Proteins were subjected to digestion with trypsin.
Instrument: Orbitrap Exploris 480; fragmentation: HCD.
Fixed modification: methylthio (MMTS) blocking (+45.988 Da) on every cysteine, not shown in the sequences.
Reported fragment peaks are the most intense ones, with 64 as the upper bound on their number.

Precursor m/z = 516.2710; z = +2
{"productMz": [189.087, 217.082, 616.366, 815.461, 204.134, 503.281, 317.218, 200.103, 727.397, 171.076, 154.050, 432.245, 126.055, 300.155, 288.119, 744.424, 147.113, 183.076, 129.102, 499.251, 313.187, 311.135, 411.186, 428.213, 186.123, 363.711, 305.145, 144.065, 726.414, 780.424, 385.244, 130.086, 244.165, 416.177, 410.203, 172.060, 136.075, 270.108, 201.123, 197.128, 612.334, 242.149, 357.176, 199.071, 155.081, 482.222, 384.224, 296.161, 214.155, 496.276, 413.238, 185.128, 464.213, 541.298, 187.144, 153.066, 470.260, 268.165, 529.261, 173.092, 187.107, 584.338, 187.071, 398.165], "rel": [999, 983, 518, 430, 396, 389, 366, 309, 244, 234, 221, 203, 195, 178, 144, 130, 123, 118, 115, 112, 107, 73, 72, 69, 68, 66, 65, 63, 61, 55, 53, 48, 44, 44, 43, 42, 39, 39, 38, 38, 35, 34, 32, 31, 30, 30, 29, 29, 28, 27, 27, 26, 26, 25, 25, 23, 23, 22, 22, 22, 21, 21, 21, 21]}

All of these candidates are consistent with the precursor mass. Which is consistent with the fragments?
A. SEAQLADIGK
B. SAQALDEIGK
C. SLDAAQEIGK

SEAQLADIGK (A).

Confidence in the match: firm
Peak assignments: 189.087 a2, 217.082 b2, 616.366 y6, 815.461 y8, 204.134 y2, 503.281 y5, 317.218 y3, 200.103 internal AQ, 727.397 y7-NH3, 432.245 y4, 300.155 internal LAD, 288.119 b3, 744.424 y7, 147.113 y1, 129.102 y1-H2O, 313.187 internal AQL, 428.213 internal QLAD, 186.123 y2-H2O, 363.711 y7-H2O^2, 726.414 y7-H2O, 130.086 y1-NH3, 416.177 b4, 270.108 b3-H2O, 242.149 internal QL, 357.176 internal ADIG, 199.071 b2-H2O, 384.224 internal AQLA, 214.155 internal QL-CO, 413.238 internal LADI, 185.128 internal LA, 529.261 b5, 187.107 y2-NH3, 187.071 internal AD, 398.165 b4-H2O